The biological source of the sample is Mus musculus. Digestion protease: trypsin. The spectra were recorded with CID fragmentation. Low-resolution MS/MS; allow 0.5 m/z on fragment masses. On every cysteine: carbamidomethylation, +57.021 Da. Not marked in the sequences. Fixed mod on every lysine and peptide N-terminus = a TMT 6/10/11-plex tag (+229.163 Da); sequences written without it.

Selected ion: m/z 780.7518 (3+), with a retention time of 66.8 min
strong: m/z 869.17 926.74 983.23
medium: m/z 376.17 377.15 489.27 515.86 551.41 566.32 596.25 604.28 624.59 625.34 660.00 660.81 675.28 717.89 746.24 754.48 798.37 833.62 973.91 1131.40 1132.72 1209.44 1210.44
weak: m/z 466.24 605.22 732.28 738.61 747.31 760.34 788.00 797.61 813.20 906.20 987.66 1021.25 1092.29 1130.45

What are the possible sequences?
- HPPELQVAFADCAADIK 99%

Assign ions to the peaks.
983.23 (b16^2+), 926.74 (b15^2+), 869.17 (b14^2+), 833.62 (b13^2+), 376.17 (y1), 551.41 (b8^2+), 717.89 (b11^2+), 675.28 (y4), 604.28 (y3), 489.27 (y2), 660.81 (b10^2+), 973.91 (b16-18^2+), 515.86 (b7^2+), 625.34 (b9^2+), 746.24 (y5), 798.37 (b12^2+), 377.15 (y1 iso1), 760.34 (y12-18^2+), 605.22 (y3 iso1), 466.24 (b6^2+), 747.31 (y5 iso1), 987.66 (y16^2+)

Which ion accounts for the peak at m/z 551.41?
m/z 551.41: b8^2+, the first 8 residues (HPPELQVA), charge 2+.